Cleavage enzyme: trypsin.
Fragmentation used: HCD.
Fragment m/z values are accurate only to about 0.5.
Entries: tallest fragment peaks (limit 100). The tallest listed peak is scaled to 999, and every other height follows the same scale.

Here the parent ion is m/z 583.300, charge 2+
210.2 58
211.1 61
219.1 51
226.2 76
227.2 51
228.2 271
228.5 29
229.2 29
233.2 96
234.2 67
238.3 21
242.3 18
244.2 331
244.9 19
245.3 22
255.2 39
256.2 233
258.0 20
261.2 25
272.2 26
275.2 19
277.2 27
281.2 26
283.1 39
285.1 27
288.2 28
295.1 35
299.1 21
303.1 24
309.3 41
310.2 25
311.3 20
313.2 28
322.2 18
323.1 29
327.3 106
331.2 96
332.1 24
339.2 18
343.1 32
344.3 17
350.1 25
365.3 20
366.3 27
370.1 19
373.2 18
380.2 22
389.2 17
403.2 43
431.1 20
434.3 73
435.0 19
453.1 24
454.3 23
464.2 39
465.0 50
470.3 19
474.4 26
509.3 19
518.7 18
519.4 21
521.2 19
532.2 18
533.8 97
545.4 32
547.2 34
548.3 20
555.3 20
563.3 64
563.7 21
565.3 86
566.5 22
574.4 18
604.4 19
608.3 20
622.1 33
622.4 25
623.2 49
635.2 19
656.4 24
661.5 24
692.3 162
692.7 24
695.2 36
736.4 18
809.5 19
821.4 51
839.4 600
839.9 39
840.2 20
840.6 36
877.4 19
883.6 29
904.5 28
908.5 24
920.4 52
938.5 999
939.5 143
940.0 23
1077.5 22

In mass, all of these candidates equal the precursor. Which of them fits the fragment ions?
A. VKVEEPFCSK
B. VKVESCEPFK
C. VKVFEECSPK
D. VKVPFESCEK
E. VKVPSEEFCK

C, which is VKVFEECSPK. The b and y ion matches total 6 for A, 7 for B, 12 for C, 5 for D and 6 for E.

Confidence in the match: 0.99
Annotation:
ion	m/z
y8	938.5
y7	839.4
y2	244.2
b2	228.2
y6	692.3
y8 isotope	939.5
b3	327.3
y9^2	533.8
y3	331.2
y2-18	226.2
y4	434.3
y5	563.3
b2-17	211.1
b2-18	210.2
y8-18	920.4
y7-18	821.4
b3-18	309.3
y5-18	545.4
b8-18	904.5
y3-18	313.2
b4	474.4